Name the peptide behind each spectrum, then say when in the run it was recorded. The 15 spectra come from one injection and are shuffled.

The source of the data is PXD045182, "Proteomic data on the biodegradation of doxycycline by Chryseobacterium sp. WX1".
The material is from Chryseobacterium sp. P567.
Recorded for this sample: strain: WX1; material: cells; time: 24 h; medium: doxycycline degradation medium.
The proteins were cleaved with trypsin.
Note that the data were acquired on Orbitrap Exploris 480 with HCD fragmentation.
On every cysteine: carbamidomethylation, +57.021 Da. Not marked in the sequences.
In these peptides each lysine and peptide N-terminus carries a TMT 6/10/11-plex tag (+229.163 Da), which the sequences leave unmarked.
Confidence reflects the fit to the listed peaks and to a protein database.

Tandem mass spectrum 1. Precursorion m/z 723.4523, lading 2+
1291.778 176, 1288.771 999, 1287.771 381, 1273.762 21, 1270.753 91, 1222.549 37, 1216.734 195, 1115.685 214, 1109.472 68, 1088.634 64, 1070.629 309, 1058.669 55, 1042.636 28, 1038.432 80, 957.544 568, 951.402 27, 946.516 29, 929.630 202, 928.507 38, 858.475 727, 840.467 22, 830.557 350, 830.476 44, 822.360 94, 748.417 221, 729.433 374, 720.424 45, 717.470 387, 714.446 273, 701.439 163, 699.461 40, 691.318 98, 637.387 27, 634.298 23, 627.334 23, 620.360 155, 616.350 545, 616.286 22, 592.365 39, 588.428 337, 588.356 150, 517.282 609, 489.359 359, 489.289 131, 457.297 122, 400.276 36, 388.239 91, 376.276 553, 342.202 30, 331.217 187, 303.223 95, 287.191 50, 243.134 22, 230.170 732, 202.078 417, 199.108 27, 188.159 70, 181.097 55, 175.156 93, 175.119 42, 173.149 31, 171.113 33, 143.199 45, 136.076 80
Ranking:
  TGEVIEVIK	secure
Fragment matches: 230.170 -> cleaved tag, 243.134 -> internal-IE, 303.223 -> a1, 331.217 -> b1, 342.202 -> internal-EVI, 376.276 -> y1, 388.239 -> b2, 489.289 -> a3, 489.359 -> y2, 517.282 -> b3, 588.356 -> a4, 588.428 -> y3, 616.350 -> b4, 699.461 -> y4-H2O, 701.439 -> a5, 714.446 -> p-H2O^2, 717.470 -> y4, 729.433 -> b5, 830.476 -> a6, 830.557 -> y5, 840.467 -> b6-H2O, 858.475 -> b6, 929.630 -> y6, 957.544 -> b7, 1042.636 -> a8, 1058.669 -> y7, 1070.629 -> b8, 1115.685 -> y8
Eluted at 33.1 min

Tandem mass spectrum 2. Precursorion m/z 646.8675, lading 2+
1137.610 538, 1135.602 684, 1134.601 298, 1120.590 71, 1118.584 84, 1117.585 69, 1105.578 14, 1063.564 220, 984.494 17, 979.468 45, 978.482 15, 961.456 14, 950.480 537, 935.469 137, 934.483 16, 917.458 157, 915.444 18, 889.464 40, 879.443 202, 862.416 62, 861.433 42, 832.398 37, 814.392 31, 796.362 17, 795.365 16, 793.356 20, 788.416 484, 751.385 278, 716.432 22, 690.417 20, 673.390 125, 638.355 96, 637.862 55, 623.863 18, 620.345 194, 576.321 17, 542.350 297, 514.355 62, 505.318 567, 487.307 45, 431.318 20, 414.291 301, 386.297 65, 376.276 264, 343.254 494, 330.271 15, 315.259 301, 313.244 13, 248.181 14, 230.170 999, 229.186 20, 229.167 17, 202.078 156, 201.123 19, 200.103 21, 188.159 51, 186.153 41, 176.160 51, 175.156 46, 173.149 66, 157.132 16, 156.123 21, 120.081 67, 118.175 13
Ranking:
  LAQMDEK	secure
Fragment matches: 200.103 -> internal-AQ, 230.170 -> cleaved tag, 315.259 -> a1, 343.254 -> b1, 376.276 -> y1, 386.297 -> a2, 414.291 -> b2, 487.307 -> y2-H2O, 505.318 -> y2, 514.355 -> a3, 542.350 -> b3, 620.345 -> y3, 637.862 -> p-H2O^2, 638.355 -> p-NH3^2, 673.390 -> b4, 751.385 -> y4, 788.416 -> b5, 861.433 -> y5-H2O, 862.416 -> y5-NH3, 879.443 -> y5, 889.464 -> a6, 917.458 -> b6, 950.480 -> y6
Eluted at 24.6 min

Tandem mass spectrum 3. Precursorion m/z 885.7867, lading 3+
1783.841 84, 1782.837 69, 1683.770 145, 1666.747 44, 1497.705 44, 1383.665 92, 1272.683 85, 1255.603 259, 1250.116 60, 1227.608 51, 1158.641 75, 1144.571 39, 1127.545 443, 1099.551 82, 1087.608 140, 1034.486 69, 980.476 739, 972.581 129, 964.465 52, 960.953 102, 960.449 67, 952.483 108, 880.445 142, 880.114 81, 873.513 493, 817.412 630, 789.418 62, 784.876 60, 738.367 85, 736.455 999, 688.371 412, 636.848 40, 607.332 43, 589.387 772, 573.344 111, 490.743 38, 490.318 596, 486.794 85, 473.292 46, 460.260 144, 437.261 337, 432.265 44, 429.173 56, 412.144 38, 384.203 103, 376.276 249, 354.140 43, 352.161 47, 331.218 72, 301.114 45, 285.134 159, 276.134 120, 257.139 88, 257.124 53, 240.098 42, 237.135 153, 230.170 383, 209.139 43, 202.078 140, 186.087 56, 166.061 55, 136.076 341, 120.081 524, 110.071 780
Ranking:
  TELDEYFQQNADVHFVNK	secure
Fragment matches: 110.071 -> immonium H, 120.081 -> immonium F, 136.076 -> immonium Y, 186.087 -> internal-NA, 209.139 -> internal-VH-CO, 230.170 -> cleaved tag, 237.135 -> internal-VH, 257.124 -> internal-QQ, 257.139 -> internal-HF-CO, 276.134 -> internal-FQ, 285.134 -> internal-HF, 301.114 -> internal-NAD, 331.218 -> b1, 352.161 -> internal-DVH, 376.276 -> y1, 384.203 -> internal-VHF, 429.173 -> internal-QNAD, 432.265 -> a2, 437.261 -> y5^2, 460.260 -> b2, 473.292 -> y2-NH3, 486.794 -> y6^2, 490.318 -> y2, 573.344 -> b3, 589.387 -> y3, 636.848 -> y9^2, 688.371 -> b4, 736.455 -> y4, 789.418 -> a5, 817.412 -> b5, 873.513 -> y5, 880.114 -> p-NH3^3, 880.445 -> p-NH3^3 M+1, 952.483 -> a6, 960.449 -> b14^2, 960.953 -> b14^2 M+1, 972.581 -> y6, 980.476 -> b6, 1087.608 -> y7, 1099.551 -> a7, 1127.545 -> b7, 1158.641 -> y8, 1227.608 -> a8, 1255.603 -> b8, 1272.683 -> y9, 1383.665 -> b9, 1497.705 -> b10, 1666.747 -> b12-NH3, 1683.770 -> b12, 1782.837 -> b13, 1783.841 -> b13 M+1
Eluted at 36.6 min

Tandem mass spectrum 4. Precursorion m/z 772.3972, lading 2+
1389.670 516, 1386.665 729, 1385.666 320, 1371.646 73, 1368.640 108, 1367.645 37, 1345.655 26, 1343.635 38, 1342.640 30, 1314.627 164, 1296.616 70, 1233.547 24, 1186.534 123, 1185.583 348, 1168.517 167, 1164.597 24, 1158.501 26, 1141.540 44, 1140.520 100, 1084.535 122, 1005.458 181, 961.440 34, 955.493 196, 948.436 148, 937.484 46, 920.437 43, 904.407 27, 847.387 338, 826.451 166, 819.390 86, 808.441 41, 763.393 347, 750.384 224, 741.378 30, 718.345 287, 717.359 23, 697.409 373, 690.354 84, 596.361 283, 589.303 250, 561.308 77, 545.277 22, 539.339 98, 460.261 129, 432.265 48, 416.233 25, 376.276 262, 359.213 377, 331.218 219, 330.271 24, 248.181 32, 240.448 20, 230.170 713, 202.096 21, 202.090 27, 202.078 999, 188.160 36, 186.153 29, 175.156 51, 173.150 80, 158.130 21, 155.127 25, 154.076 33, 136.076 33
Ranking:
  ETEEETGYK	secure
Fragment matches: 136.076 -> immonium Y, 230.170 -> cleaved tag, 331.218 -> a1, 359.213 -> b1, 376.276 -> y1, 432.265 -> a2, 460.261 -> b2, 539.339 -> y2, 561.308 -> a3, 589.303 -> b3, 596.361 -> y3, 690.354 -> a4, 697.409 -> y4, 718.345 -> b4, 763.393 -> p-H2O^2, 808.441 -> y5-H2O, 819.390 -> a5, 826.451 -> y5, 847.387 -> b5, 920.437 -> a6, 937.484 -> y6-H2O, 948.436 -> b6, 955.493 -> y6, 1005.458 -> b7, 1084.535 -> y7, 1140.520 -> a8, 1168.517 -> b8, 1185.583 -> y8
Eluted at 16.6 min

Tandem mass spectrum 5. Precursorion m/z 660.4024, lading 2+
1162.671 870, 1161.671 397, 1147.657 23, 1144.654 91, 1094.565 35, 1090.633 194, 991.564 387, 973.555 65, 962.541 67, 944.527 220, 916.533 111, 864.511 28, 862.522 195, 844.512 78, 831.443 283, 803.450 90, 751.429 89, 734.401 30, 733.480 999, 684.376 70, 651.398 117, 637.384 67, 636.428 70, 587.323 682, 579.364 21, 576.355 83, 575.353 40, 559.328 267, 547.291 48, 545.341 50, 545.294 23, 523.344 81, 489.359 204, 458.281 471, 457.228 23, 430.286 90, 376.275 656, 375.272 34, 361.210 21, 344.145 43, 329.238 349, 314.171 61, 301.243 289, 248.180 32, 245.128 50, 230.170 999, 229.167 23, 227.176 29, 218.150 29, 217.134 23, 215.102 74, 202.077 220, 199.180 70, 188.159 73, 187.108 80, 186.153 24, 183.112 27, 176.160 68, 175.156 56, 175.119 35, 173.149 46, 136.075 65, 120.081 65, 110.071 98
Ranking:
  VEEPFIK	secure
Fragment matches: 120.081 -> immonium F, 217.134 -> internal-PF-CO, 230.170 -> cleaved tag, 245.128 -> internal-PF, 301.243 -> a1, 329.238 -> b1, 376.275 -> y1, 430.286 -> a2, 458.281 -> b2, 489.359 -> y2, 559.328 -> a3, 587.323 -> b3, 636.428 -> y3, 651.398 -> p-H2O^2, 684.376 -> b4, 733.480 -> y4, 803.450 -> a5, 831.443 -> b5, 844.512 -> y5-H2O, 862.522 -> y5, 916.533 -> a6, 944.527 -> b6, 973.555 -> y6-H2O, 991.564 -> y6
Eluted at 32.4 min

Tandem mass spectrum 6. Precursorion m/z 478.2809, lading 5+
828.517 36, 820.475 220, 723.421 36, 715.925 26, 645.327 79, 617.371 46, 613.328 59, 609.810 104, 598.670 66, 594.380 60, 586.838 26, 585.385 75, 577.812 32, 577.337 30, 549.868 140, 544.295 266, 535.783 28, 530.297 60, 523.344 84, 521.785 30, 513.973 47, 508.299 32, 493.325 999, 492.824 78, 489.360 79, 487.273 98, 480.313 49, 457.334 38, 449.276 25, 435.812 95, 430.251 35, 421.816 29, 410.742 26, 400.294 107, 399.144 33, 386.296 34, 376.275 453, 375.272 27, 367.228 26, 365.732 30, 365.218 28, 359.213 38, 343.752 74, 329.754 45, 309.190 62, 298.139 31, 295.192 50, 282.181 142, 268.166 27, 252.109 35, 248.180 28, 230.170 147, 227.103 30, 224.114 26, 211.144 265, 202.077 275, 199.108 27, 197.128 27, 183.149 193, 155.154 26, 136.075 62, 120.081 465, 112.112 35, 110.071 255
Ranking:
  KVLADLAM(ox)NHPEAFK	secure
Fragment matches: 110.071 -> immonium H, 120.081 -> immonium F, 199.108 -> internal-PE-CO, 224.114 -> internal-NH-CO, 227.103 -> internal-PE, 230.170 -> cleaved tag, 252.109 -> internal-NH, 298.139 -> internal-PEA, 343.752 -> b2^2, 376.275 -> y1, 399.144 -> internal-M(ox)NH, 400.294 -> b3^2, 410.742 -> y5^2, 435.812 -> b4^2, 493.325 -> b5^2, 523.344 -> y2, 549.868 -> b6^2, 577.812 -> y8-CH4SO^2, 585.385 -> b7^2, 594.380 -> y3, 598.670 -> b12^3, 609.810 -> y8^2, 613.328 -> y9-CH4SO^2, 645.327 -> y9^2, 715.925 -> b9^2, 723.421 -> y4, 820.475 -> y5
Eluted at 33.0 min

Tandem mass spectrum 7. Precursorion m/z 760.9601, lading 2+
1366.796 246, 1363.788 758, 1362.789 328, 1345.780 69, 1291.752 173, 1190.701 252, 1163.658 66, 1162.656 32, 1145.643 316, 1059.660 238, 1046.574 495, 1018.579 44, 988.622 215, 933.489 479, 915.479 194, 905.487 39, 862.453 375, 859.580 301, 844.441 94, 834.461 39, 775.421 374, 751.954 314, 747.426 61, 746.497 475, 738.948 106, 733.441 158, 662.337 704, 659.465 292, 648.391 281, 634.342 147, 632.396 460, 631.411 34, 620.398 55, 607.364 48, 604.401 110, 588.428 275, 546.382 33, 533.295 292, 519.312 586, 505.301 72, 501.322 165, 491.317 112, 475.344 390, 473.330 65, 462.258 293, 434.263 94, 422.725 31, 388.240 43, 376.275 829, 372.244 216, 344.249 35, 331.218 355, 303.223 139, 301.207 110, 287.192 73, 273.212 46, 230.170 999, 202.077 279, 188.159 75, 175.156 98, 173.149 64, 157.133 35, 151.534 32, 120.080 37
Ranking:
  TMAELSALVK	secure
Fragment matches: 230.170 -> cleaved tag, 303.223 -> a1, 331.218 -> b1, 376.275 -> y1, 434.263 -> a2, 462.258 -> b2, 475.344 -> y2, 505.301 -> a3, 533.295 -> b3, 588.428 -> y3, 634.342 -> a4, 659.465 -> y4, 662.337 -> b4, 746.497 -> y5, 747.426 -> a5, 751.954 -> p-H2O^2, 775.421 -> b5, 834.461 -> a6, 844.441 -> b6-H2O, 859.580 -> y6, 862.453 -> b6, 915.479 -> b7-H2O, 933.489 -> b7, 988.622 -> y7, 1018.579 -> a8, 1046.574 -> b8, 1059.660 -> y8, 1145.643 -> b9, 1190.701 -> y9
Eluted at 39.3 min

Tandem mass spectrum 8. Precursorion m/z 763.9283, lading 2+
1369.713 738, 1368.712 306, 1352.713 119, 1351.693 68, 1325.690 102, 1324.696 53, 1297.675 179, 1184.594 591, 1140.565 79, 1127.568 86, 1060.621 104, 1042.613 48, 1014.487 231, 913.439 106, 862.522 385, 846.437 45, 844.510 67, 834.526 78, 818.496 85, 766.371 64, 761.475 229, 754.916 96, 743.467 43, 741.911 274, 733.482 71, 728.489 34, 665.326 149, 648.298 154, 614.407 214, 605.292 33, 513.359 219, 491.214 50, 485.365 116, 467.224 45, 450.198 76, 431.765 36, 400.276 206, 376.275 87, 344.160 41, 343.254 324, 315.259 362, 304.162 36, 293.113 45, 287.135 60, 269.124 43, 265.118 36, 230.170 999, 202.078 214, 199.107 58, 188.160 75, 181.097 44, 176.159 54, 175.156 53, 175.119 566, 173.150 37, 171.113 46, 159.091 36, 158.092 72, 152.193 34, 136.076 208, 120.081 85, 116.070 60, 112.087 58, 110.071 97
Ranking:
  IGLTFTPTYER	probable
Fragment matches: 112.087 -> immonium R-NH3, 120.081 -> immonium F, 136.076 -> immonium Y, 158.092 -> y1-NH3, 171.113 -> internal-GL, 175.119 -> y1, 181.097 -> internal-TP-H2O, 199.107 -> internal-TP, 230.170 -> cleaved tag, 265.118 -> internal-TY, 287.135 -> y2-NH3, 293.113 -> internal-YE, 304.162 -> y2, 315.259 -> a1, 343.254 -> b1, 400.276 -> b2, 450.198 -> y3-NH3, 467.224 -> y3, 485.365 -> a3, 491.214 -> internal-PTYE, 513.359 -> b3, 614.407 -> b4, 648.298 -> y5-NH3, 665.326 -> y5, 733.482 -> a5, 743.467 -> b5-H2O, 754.916 -> p-H2O^2, 761.475 -> b5, 766.371 -> y6, 834.526 -> a6, 844.510 -> b6-H2O, 862.522 -> b6, 913.439 -> y7, 1014.487 -> y8, 1042.613 -> b8-H2O, 1060.621 -> b8, 1127.568 -> y9, 1184.594 -> y10
Eluted at 34.8 min

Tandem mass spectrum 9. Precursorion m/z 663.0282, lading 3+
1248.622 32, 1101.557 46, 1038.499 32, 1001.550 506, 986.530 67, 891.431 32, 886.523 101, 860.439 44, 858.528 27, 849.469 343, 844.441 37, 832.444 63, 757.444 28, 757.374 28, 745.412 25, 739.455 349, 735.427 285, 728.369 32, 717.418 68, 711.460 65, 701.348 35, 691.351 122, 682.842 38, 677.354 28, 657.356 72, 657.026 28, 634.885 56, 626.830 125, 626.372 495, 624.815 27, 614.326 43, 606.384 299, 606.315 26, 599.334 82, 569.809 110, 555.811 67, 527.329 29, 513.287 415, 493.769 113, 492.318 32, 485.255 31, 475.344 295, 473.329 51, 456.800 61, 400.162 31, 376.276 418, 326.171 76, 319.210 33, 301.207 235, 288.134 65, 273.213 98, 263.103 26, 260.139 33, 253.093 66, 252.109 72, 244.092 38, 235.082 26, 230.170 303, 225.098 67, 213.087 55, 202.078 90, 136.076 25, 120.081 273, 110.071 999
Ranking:
  APDLIFDHNEMVK	secure
Fragment matches: 110.071 -> immonium H, 120.081 -> immonium F, 213.087 -> internal-PD, 225.098 -> internal-DH-CO, 230.170 -> cleaved tag, 244.092 -> internal-NE, 252.109 -> internal-HN, 253.093 -> internal-DH, 263.103 -> internal-FD, 273.213 -> a1, 301.207 -> b1, 326.171 -> internal-PDL, 376.276 -> y1, 400.162 -> internal-FDH, 475.344 -> y2, 485.255 -> y6-NH3^2, 493.769 -> y6^2, 513.287 -> b3, 569.809 -> b8^2, 606.384 -> y3, 624.815 -> y8^2, 626.372 -> b4, 626.830 -> b9^2, 657.026 -> p-H2O^3, 657.356 -> p-NH3^3, 682.842 -> b10-NH3^2, 691.351 -> b10^2, 701.348 -> internal-PDLIFD, 711.460 -> a5, 717.418 -> y4-H2O, 735.427 -> y4, 739.455 -> b5, 832.444 -> y5-NH3, 849.469 -> y5, 858.528 -> a6, 886.523 -> b6, 986.530 -> y6, 1001.550 -> b7, 1101.557 -> y7, 1248.622 -> y8
Eluted at 34.8 min

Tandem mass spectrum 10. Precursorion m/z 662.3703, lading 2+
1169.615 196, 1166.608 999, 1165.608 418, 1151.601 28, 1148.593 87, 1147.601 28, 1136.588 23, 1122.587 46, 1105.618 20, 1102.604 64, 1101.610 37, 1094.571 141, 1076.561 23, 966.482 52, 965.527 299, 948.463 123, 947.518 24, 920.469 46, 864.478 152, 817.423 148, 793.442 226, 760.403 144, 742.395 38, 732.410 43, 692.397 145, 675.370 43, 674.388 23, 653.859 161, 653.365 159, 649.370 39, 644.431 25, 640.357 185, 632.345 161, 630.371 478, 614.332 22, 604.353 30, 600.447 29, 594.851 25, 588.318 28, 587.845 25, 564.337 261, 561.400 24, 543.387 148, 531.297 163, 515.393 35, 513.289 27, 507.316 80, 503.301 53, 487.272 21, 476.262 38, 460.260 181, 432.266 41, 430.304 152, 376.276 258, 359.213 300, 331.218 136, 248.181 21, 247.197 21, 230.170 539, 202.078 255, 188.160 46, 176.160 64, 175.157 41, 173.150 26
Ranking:
  ETATQGMK	secure
Fragment matches: 230.170 -> cleaved tag, 331.218 -> a1, 359.213 -> b1, 376.276 -> y1, 432.266 -> a2, 460.260 -> b2, 503.301 -> a3, 507.316 -> y2, 513.289 -> b3-H2O, 531.297 -> b3, 564.337 -> y3, 604.353 -> a4, 614.332 -> b4-H2O, 632.345 -> b4, 653.365 -> p-H2O^2, 653.859 -> p-NH3^2, 674.388 -> y4-H2O, 675.370 -> y4-NH3, 692.397 -> y4, 732.410 -> a5, 742.395 -> b5-H2O, 760.403 -> b5, 793.442 -> y5, 817.423 -> b6, 864.478 -> y6, 920.469 -> a7, 947.518 -> y7-H2O, 948.463 -> b7, 965.527 -> y7
Eluted at 16.0 min

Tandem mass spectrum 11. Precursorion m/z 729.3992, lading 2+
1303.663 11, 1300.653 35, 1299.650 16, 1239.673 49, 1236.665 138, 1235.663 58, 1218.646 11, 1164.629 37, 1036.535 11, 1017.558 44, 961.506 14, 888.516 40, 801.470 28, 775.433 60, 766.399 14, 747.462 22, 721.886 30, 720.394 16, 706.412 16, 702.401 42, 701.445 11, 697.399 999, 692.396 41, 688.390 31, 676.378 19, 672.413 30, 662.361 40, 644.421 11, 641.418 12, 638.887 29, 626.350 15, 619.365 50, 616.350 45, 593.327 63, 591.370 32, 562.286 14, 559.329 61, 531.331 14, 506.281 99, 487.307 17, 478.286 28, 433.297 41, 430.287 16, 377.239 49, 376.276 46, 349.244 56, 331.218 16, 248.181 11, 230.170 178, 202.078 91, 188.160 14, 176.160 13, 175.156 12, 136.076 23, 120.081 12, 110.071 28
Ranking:
  FELM(ox)VCGK	secure
Fragment matches: 120.081 -> immonium F, 230.170 -> cleaved tag, 349.244 -> a1, 376.276 -> y1, 377.239 -> b1, 433.297 -> y2, 478.286 -> a2, 506.281 -> b2, 591.370 -> a3, 593.327 -> y3, 619.365 -> b3, 692.396 -> y4, 697.399 -> p-CH4SO^2, 702.401 -> b4-CH4SO, 720.394 -> p-H2O^2, 766.399 -> b4, 775.433 -> y5-CH4SO, 801.470 -> b5-CH4SO, 888.516 -> y6-CH4SO, 961.506 -> b6-CH4SO, 1017.558 -> y7-CH4SO
Eluted at 33.8 min

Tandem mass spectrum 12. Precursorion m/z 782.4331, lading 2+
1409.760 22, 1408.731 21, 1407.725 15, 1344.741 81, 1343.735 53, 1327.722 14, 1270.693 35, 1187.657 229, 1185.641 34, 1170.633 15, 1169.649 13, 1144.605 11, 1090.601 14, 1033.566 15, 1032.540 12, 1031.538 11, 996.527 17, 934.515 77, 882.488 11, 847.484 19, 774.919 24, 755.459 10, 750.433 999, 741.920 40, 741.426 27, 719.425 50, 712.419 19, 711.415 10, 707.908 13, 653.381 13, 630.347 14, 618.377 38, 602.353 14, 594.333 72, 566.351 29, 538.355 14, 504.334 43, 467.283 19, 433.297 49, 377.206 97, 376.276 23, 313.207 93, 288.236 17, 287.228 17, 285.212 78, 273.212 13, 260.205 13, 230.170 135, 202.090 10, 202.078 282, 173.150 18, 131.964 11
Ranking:
  M(ox)PGVSQTNAGK	secure
Fragment matches: 230.170 -> cleaved tag, 376.276 -> y1, 377.206 -> b1, 433.297 -> y2, 467.283 -> b3-CH4SO, 504.334 -> y3, 566.351 -> b4-CH4SO, 594.333 -> y10^2, 602.353 -> a4, 618.377 -> y4, 630.347 -> b4, 653.381 -> b5-CH4SO, 719.425 -> y5, 750.433 -> p-CH4SO^2, 847.484 -> y6, 882.488 -> b7-CH4SO, 934.515 -> y7, 996.527 -> b8-CH4SO, 1090.601 -> y9, 1169.649 -> y10-H2O, 1170.633 -> y10-NH3, 1187.657 -> y10
Eluted at 15.8 min

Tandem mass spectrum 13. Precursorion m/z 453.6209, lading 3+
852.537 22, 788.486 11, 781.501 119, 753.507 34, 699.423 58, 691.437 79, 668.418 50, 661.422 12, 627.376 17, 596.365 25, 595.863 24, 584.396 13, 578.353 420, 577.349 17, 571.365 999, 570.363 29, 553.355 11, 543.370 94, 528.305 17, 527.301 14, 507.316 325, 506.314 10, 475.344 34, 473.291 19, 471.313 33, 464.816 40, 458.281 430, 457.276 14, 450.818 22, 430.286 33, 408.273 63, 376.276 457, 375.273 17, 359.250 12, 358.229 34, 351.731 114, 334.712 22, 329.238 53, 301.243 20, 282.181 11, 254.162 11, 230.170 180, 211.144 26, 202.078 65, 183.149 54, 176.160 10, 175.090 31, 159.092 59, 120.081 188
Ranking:
  VELPLAMK	secure
Fragment matches: 183.149 -> internal-LP-CO, 211.144 -> internal-LP, 230.170 -> cleaved tag, 254.162 -> y2^2, 282.181 -> internal-PLA, 301.243 -> a1, 329.238 -> b1, 359.250 -> y1-NH3, 376.276 -> y1, 430.286 -> a2, 458.281 -> b2, 507.316 -> y2, 543.370 -> a3, 553.355 -> b3-H2O, 571.365 -> b3, 578.353 -> y3, 668.418 -> b4, 691.437 -> y4, 753.507 -> a5, 781.501 -> b5, 788.486 -> y5, 852.537 -> b6
Eluted at 38.4 min

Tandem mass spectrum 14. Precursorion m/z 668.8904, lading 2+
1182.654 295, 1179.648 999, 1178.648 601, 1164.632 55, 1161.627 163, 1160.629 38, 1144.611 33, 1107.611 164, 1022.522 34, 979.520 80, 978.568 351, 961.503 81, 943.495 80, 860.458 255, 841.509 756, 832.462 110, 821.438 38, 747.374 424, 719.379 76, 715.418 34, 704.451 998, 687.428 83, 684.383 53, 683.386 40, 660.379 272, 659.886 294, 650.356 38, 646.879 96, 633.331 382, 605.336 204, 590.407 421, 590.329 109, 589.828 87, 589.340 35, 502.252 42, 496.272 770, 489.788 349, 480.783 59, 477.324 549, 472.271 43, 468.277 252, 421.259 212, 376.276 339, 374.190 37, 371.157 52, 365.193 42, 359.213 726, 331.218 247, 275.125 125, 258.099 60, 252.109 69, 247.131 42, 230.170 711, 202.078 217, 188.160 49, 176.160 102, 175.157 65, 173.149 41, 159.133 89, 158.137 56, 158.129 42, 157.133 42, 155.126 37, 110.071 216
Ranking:
  EHHNITK	secure
Fragment matches: 110.071 -> immonium H, 230.170 -> cleaved tag, 247.131 -> internal-HH-CO, 252.109 -> internal-HN, 275.125 -> internal-HH, 331.218 -> a1, 359.213 -> b1, 365.193 -> internal-HNI, 374.190 -> b4^2, 376.276 -> y1, 421.259 -> y5^2, 468.277 -> a2, 477.324 -> y2, 480.783 -> y6-H2O^2, 489.788 -> y6^2, 496.272 -> b2, 502.252 -> internal-HHNI, 590.407 -> y3, 605.336 -> a3, 633.331 -> b3, 659.886 -> p-H2O^2, 660.379 -> p-NH3^2, 687.428 -> y4-NH3, 704.451 -> y4, 719.379 -> a4, 747.374 -> b4, 832.462 -> a5, 841.509 -> y5, 860.458 -> b5, 943.495 -> b6-H2O, 961.503 -> b6, 978.568 -> y6
Eluted at 10.0 min

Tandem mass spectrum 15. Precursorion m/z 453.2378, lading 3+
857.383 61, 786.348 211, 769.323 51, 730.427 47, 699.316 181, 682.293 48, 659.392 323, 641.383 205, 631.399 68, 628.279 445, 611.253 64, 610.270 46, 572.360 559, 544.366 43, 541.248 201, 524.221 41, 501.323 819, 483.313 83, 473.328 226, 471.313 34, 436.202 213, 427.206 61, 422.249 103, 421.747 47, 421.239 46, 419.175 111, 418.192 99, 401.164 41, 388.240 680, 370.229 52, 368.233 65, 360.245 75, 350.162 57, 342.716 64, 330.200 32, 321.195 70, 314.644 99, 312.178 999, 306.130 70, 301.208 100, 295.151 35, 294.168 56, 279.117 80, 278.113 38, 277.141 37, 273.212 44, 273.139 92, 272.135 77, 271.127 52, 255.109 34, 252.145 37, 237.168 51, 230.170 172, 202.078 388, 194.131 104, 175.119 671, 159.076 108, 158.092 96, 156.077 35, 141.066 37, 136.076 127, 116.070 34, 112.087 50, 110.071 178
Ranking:
  ASIASASNDHR	secure
Fragment matches: 110.071 -> immonium H, 112.087 -> immonium R-NH3, 141.066 -> internal-AS-H2O, 158.092 -> y1-NH3, 159.076 -> internal-AS, 175.119 -> y1, 230.170 -> cleaved tag, 271.127 -> y4^2, 273.212 -> a1, 294.168 -> y2-H2O, 295.151 -> y2-NH3, 301.208 -> b1, 306.130 -> y5-NH3^2, 312.178 -> y2, 314.644 -> y5^2, 350.162 -> y6^2, 360.245 -> a2, 370.229 -> b2-H2O, 388.240 -> b2, 427.206 -> y3, 473.328 -> a3, 483.313 -> b3-H2O, 501.323 -> b3, 524.221 -> y4-NH3, 541.248 -> y4, 544.366 -> a4, 572.360 -> b4, 610.270 -> y5-H2O, 611.253 -> y5-NH3, 628.279 -> y5, 631.399 -> a5, 641.383 -> b5-H2O, 659.392 -> b5, 682.293 -> y6-NH3, 699.316 -> y6, 730.427 -> b6, 769.323 -> y7-NH3, 786.348 -> y7, 857.383 -> y8
Eluted at 11.1 min